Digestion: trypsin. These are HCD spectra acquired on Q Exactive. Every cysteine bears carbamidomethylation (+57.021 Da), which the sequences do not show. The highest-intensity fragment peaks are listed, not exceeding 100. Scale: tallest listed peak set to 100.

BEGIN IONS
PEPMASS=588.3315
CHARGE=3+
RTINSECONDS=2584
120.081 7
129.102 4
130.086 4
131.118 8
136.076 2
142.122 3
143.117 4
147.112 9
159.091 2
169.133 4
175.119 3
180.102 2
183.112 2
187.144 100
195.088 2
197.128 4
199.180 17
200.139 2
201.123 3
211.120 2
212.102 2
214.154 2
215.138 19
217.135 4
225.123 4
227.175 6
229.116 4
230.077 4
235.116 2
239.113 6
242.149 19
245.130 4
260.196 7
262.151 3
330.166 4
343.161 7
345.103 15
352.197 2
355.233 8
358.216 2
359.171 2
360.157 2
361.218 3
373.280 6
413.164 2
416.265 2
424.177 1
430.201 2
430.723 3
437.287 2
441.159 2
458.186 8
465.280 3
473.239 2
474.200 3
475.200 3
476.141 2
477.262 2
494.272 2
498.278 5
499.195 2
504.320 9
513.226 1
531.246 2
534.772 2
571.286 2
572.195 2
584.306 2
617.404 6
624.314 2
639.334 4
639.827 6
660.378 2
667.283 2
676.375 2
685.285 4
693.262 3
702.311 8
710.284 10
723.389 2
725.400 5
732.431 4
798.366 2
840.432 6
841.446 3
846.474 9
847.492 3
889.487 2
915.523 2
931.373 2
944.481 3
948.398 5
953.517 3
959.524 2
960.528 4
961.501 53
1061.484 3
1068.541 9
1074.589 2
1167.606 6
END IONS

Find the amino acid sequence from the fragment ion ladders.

The precursor appears at m/z 588.3315 with charge 3+; its neutral mass is 1761.973 Da.

y series read C-terminus first; origin at water plus a proton (19.018):
y1 175.119: +156.101 = R
y2 262.151: +87.032 = S
y3 361.218: +99.067 = V
y4 498.278: +137.060 = H
y6 725.400: +227.122 = a gap, perhaps A + R, or L/I + N, or Q + V
y7 840.432: +115.032 = D
y8 953.517: +113.085 = L/I
y9 1068.541: +115.024 = D
y10 1167.606: +99.065 = V
Remainder from the last y ion to MH+: 595.37 = a stretch of undetermined residues

b series | from N-terminus | start H+ (1.007):
b2 242.149: +241.142 = a gap, perhaps L/I + Q
b3 355.233: +113.084 = L/I

b 355.233 plus y 1167.606 differs from the neutral mass plus two protons by 241.15 = a gap, perhaps L/I + Q

That gives [gap 241.142]L[gap 241.15]VDLD[gap 227.122]HVSR; these steps do not settle the rest. Leu and Ile weigh the same, so both are written L.

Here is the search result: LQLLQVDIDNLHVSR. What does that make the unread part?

241.142 = LQ (calculated 241.143)
241.15 = LQ (calculated 241.143)
227.122 = NL (calculated 227.127)
Whole peptide: calculated 1761.974 Da, measured 1761.973.

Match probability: 99%
Fragment matches: [(175.119, "y1+"), (214.154, "a2+"), (225.123, "b2-NH3+"), (242.149, "b2+"), (262.151, "y2+"), (355.233, "b3+"), (361.218, "y3+"), (477.262, "y8++"), (498.278, "y4+"), (534.772, "y9++"), (584.306, "y10++"), (639.334, "y11-H2O++"), (639.827, "y11-NH3++"), (725.400, "y6+"), (840.432, "y7+"), (953.517, "y8+"), (1068.541, "y9+"), (1167.606, "y10+")]